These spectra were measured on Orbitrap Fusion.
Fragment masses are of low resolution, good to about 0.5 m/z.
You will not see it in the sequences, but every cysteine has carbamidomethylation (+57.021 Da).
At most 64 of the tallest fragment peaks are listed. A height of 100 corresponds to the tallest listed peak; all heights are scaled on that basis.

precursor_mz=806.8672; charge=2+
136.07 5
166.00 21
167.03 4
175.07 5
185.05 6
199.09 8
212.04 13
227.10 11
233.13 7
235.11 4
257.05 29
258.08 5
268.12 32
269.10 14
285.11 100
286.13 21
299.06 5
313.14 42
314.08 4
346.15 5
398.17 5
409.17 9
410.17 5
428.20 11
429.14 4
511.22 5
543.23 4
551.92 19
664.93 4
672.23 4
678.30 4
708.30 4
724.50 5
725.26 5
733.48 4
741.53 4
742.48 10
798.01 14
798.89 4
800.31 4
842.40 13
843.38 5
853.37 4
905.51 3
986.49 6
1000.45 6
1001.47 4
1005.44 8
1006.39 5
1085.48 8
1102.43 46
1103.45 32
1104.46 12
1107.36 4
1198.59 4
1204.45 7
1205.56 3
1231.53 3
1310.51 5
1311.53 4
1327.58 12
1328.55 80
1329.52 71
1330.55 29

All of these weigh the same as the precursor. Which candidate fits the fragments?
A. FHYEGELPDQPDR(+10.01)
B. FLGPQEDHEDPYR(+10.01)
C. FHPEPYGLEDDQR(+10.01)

Answer: C (FHPEPYGLEDDQR(+10.01)). Per candidate, the matched b and y ions number 5 for A, 5 for B and 15 for C.

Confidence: very high
Interpreted peaks:
  136.07 immonium Y
  185.05 y_1+
  257.05 a_2+
  285.11 b_2+
  313.14 y_2+
  428.20 y_3+
  429.14 y_3+ isotope
  511.22 b_4+
  543.23 y_4+
  551.92 y_9++
  664.93 y_11++
  672.23 y_5+
  733.48 y_12++
  798.01 precursor-H2O++
  800.31 a_7+
  842.40 y_7+
  843.38 y_7+ isotope
  1005.44 y_8+
  1006.39 y_8+ isotope
  1085.48 y_9-NH3+
  1102.43 y_9+
  1103.45 y_9+ isotope
  1231.53 y_10+
  1310.51 y_11-H2O+
  1328.55 y_11+
  1329.52 y_11+ isotope